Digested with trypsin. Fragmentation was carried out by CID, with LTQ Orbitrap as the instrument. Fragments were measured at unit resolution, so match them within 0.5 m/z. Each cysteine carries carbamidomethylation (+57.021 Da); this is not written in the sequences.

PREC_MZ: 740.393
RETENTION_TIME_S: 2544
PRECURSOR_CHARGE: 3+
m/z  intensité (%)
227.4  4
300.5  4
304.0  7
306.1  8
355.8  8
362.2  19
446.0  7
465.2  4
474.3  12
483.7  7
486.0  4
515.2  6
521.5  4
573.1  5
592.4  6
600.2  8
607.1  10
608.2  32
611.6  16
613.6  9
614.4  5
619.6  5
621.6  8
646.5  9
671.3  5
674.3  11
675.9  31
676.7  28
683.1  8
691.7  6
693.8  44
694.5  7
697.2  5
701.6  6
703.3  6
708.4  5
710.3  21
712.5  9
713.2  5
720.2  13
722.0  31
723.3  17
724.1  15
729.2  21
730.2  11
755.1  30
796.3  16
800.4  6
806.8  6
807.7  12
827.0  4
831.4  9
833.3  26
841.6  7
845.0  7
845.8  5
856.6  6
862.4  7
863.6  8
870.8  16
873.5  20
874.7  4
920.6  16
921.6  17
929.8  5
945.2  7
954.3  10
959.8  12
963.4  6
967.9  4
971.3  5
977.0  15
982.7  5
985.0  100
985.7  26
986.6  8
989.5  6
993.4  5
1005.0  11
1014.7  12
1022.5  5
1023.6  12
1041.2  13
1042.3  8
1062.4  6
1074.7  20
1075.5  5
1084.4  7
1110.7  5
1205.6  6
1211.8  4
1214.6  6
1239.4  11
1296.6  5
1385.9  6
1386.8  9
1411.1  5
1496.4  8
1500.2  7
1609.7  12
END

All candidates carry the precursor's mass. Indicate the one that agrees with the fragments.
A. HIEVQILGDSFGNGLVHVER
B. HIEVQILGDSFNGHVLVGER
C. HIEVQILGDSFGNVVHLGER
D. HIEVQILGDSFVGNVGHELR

Candidate C. The b and y ions that match come to 19 for A, 20 for B, 27 for C and 22 for D.

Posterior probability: 99%
Peak labels: {"306.1": "y(5)++", "355.8": "y(6)++", "474.3": "y(4)+", "607.1": "b(5)+", "608.2": "y(11)++", "693.8": "y(13)++", "703.3": "b(6)-NH3+", "710.3": "y(6)+", "720.2": "b(6)+", "755.1": "b(14)++", "796.3": "b(15)-NH3++ or b(15)-H2O++", "806.8": "y(15)++", "833.3": "b(7)+", "870.8": "y(16)++", "873.5": "b(16)++", "920.6": "y(17)++", "963.4": "y(9)-NH3+", "985.0": "y(18)++", "1214.6": "y(11)+", "1239.4": "b(11)+", "1296.6": "b(12)+", "1386.8": "y(13)+"}